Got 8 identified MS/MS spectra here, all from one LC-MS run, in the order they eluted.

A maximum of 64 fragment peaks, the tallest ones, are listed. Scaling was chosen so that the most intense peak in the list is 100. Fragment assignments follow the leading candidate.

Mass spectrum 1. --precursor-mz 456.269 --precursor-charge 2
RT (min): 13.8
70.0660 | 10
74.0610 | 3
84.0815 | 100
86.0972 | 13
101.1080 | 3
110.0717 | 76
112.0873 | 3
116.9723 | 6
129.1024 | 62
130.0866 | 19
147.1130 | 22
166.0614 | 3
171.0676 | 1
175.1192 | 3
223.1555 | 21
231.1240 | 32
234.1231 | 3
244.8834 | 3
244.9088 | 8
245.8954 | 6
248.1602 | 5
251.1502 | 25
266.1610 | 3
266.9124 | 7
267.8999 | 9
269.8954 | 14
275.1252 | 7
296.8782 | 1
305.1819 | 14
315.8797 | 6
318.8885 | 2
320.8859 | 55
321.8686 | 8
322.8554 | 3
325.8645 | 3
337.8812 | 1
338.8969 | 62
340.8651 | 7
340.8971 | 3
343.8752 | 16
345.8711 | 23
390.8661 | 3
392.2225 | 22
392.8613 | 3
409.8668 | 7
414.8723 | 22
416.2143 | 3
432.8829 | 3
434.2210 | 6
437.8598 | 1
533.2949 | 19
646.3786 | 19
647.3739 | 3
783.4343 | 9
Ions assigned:
- 147.1130: y(1)
- 248.1602: y(2)
- 305.1819: y(3)
- 434.2210: y(4)
- 533.2949: y(5)
- 646.3786: y(6)
- 783.4343: y(7)
- 392.2225: y(7)++
- 266.1610: b(2)
- 129.1024: y(1)-H2O
- 130.0866: y(1)-NH3
- 416.2143: y(4)-H2O
- 101.1080: a(1)
- 74.0610: imm(T)
- 84.0815: imm(K-NH3)
- 86.0972: imm(L/I)
- 110.0717: imm(H)
Proposed peptides:
* KHIVEGTK - 0.99

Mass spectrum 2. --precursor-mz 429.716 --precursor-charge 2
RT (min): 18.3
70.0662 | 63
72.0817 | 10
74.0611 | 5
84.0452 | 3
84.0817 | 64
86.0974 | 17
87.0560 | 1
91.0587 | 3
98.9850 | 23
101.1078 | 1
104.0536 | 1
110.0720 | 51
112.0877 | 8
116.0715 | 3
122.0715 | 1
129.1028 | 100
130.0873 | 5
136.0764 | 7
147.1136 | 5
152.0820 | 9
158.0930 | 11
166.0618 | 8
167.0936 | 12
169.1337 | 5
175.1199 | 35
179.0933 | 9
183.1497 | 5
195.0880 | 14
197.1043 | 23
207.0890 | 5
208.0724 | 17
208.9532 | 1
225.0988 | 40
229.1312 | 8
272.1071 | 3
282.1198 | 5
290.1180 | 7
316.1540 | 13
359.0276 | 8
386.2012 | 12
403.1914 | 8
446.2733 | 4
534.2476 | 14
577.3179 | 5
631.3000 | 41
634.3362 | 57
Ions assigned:
- 175.1199: y(1)
- 446.2733: y(4)
- 577.3179: y(5)
- 634.3362: y(6)
- 386.2012: y(7)++
- 225.0988: b(2)
- 282.1198: b(3)
- 158.0930: y(1)-NH3
- 229.1312: y(2)-NH3
- 207.0890: b(2)-H2O
- 197.1043: a(2)
- 272.1071: int(GMT-H2O)
- 290.1180: int(GMT)
- 72.0817: imm(V)
- 74.0611: imm(T)
- 104.0536: imm(M)
- 110.0720: imm(H)
- 112.0877: imm(R-NH3)
Proposed peptides:
* SHGMTVAR - 0.99

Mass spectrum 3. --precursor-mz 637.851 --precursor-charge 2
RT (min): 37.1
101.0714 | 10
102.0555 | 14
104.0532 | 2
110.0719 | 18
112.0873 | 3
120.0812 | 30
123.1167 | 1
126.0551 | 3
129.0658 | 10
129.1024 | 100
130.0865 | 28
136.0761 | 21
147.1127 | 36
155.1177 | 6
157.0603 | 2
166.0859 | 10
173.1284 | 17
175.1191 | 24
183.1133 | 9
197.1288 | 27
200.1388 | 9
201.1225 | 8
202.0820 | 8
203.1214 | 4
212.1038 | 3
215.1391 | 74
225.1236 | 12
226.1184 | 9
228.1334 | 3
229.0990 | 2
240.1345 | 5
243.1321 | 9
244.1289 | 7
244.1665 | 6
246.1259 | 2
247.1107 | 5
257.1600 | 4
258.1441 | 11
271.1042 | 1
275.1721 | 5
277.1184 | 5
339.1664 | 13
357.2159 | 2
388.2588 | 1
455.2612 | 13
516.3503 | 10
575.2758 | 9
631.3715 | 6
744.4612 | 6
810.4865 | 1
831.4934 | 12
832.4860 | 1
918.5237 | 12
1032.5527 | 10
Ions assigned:
- 147.1127: y(1)
- 275.1721: y(2)
- 388.2588: y(3)
- 516.3503: y(4)
- 631.3715: y(5)
- 744.4612: y(6)
- 831.4934: y(7)
- 918.5237: y(8)
- 1032.5527: y(9)
- 243.1321: b(2)
- 129.1024: y(1)-H2O
- 130.0865: y(1)-NH3
- 257.1600: y(2)-H2O
- 258.1441: y(2)-NH3
- 225.1236: b(2)-H2O
- 339.1664: b(3)-H2O
- 102.0555: a(1)
- 215.1391: a(2)
- 357.2159: int(LDK)
- 101.0714: imm(Q)
Proposed peptides:
* ELNSSLDKLQK - 0.99

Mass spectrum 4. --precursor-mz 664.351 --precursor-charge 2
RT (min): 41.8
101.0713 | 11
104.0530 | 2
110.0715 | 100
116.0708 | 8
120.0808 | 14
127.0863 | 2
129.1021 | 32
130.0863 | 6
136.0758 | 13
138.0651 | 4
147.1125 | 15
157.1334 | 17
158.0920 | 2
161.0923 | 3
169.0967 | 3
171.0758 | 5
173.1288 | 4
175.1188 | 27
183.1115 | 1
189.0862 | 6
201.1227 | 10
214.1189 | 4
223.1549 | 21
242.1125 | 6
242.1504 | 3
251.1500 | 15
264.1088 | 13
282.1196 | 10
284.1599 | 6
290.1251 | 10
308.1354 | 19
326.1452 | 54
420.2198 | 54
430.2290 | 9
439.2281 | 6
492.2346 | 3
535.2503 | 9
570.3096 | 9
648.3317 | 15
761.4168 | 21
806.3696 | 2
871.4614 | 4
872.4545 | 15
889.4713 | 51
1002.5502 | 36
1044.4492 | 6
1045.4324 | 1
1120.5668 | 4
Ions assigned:
- 175.1188: y(1)
- 420.2198: y(4)
- 535.2503: y(5)
- 648.3317: y(6)
- 761.4168: y(7)
- 889.4713: y(8)
- 1002.5502: y(9)
- 570.3096: y(10)++
- 189.0862: b(2)
- 326.1452: b(3)
- 439.2281: b(4)
- 158.0920: y(1)-NH3
- 871.4614: y(8)-H2O
- 872.4545: y(8)-NH3
- 171.0758: b(2)-H2O
- 308.1354: b(3)-H2O
- 161.0923: a(2)
- 223.1549: int(HI-CO)
- 242.1504: int(IQ)
- 251.1500: int(HI)
- 101.0713: imm(Q)
- 110.0715: imm(H)
Proposed peptides:
* STHIQLLDGSTR - 0.99

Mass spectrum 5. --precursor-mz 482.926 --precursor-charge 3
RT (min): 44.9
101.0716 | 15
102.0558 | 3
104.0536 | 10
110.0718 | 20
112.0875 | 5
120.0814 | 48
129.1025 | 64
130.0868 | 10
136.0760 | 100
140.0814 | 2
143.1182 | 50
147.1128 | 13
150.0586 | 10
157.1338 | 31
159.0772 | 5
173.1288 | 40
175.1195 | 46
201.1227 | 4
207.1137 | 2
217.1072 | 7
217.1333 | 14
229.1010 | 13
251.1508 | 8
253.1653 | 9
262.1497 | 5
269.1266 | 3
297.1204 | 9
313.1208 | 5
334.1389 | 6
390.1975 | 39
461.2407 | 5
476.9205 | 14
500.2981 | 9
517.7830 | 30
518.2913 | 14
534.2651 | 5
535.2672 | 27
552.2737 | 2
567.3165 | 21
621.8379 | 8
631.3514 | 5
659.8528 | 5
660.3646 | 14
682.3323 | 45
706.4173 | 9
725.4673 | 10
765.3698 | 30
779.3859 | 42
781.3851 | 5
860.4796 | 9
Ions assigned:
- 175.1195: y(1)
- 765.3698: y(6)
- 461.2407: y(7)++
- 517.7830: y(8)++
- 567.3165: y(9)++
- 631.3514: y(11)++
- 659.8528: y(12)++
- 297.1204: b(4)-NH3
- 101.0716: a(1)
- 476.9205: parent-H2O+++
- 112.0875: imm(R-NH3)
- 120.0814: imm(F)
Proposed peptides:
* QGGAVIRPSC[+57.0215]FVR - 0.99

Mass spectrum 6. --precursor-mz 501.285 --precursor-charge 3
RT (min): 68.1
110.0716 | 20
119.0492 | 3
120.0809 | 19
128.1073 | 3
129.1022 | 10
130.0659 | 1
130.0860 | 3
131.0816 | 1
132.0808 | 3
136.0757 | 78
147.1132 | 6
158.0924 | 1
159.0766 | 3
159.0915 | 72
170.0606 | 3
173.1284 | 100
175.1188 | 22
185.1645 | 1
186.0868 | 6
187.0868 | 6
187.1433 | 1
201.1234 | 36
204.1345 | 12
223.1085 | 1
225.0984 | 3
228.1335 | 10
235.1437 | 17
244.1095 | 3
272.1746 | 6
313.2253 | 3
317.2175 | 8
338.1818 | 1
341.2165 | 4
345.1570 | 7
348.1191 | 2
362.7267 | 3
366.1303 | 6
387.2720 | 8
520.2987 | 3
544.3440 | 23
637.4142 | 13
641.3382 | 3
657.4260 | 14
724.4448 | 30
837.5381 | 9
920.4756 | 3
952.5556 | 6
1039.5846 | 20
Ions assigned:
- 175.1188: y(1)
- 387.2720: y(3)
- 637.4142: y(5)
- 724.4448: y(6)
- 362.7267: y(6)++
- 837.5381: y(7)
- 952.5556: y(8)
- 1039.5846: y(9)
- 520.2987: y(9)++
- 201.1234: b(2)
- 158.0924: y(1)-NH3
- 173.1284: a(2)
- 225.0984: int(SH)
- 338.1818: int(ISH)
- 348.1191: int(YSD-H2O)
- 366.1303: int(YSD)
- 110.0716: imm(H)
- 136.0757: imm(Y)
Proposed peptides:
* SLVYSDISHIVLR - 0.99
Likely also present: TGWIGGLLGK (2+, m/z 501.29): y(1) 147.1132, b(2) 159.0766, y(2) 204.1345, y(3) 317.2175, b(3) 345.1570, y(6) 544.3440, y(7) 657.4260

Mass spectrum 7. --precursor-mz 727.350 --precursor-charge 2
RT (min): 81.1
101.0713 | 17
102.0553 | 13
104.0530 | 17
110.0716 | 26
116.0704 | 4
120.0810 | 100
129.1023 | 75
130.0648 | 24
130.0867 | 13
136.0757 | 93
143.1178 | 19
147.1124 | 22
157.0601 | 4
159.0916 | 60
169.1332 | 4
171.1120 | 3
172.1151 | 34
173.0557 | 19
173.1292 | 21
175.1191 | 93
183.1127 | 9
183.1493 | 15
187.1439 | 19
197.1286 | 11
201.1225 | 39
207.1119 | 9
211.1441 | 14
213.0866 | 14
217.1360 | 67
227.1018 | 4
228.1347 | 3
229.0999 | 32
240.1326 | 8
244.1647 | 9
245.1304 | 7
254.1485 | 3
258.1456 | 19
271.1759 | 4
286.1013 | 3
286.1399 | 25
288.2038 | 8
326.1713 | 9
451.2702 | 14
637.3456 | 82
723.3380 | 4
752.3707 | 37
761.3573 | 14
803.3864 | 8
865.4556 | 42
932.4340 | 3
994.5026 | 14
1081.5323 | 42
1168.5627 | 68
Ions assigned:
- 175.1191: y(1)
- 288.2038: y(2)
- 451.2702: y(3)
- 637.3456: y(4)
- 752.3707: y(5)
- 865.4556: y(6)
- 994.5026: y(7)
- 1081.5323: y(8)
- 1168.5627: y(9)
- 173.0557: b(2)
- 286.1399: b(3)
- 271.1759: y(2)-NH3
- 258.1456: a(3)
- 143.1178: int(GL-CO)
- 171.1120: int(GL)
- 173.1292: int(LS-CO)
- 183.1127: int(LS-H2O)
- 201.1225: int(LS)
- 102.0553: imm(E)
- 136.0757: imm(Y)
- 159.0916: imm(W)
Proposed peptides:
* DGLSSELDWYLR - 0.99

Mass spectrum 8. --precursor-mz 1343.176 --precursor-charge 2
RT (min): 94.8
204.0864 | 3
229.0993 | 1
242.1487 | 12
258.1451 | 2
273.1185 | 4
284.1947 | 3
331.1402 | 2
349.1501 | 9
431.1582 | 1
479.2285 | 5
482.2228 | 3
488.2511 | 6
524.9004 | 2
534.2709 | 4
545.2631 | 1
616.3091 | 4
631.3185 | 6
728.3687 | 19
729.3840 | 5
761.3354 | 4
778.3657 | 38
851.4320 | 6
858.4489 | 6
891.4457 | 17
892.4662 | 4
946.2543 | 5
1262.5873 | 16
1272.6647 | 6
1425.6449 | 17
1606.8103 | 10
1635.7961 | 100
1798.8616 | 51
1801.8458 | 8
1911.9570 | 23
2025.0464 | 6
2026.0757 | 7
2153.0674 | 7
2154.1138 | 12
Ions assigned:
- 482.2228: y(3)
- 778.3657: y(6)
- 891.4457: y(7)
- 1262.5873: y(11)
- 1425.6449: y(12)
- 1635.7961: y(14)
- 1798.8616: y(15)
- 1911.9570: y(16)
- 2025.0464: y(17)
- 2153.0674: y(19)
- 349.1501: b(3)
- 761.3354: y(6)-NH3
- 331.1402: b(3)-H2O
- 242.1487: int(ALG)
- 273.1185: int(SNA)
- 616.3091: int(PIYGQG)
Proposed peptides:
* FSNALGALIYPIYGQGELPQAFC[+57.0215]R - 0.90

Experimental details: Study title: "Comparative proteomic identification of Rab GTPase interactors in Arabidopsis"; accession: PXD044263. Sample: Arabidopsis thaliana. Conditions of this sample: strain: Col-0; material: roots; treatment: naphthyl acetic acid; dose: 5 µM; time: 3 days after treatment (17 days growth); medium: 0.3x Murashige and Skoog, 1% sucrose, liquid; extract: anti-GFP co-immunoprecipitation of crosslinked microsomes. Proteins were subjected to digestion with trypsin. For these measurements the instrument was Q Exactive.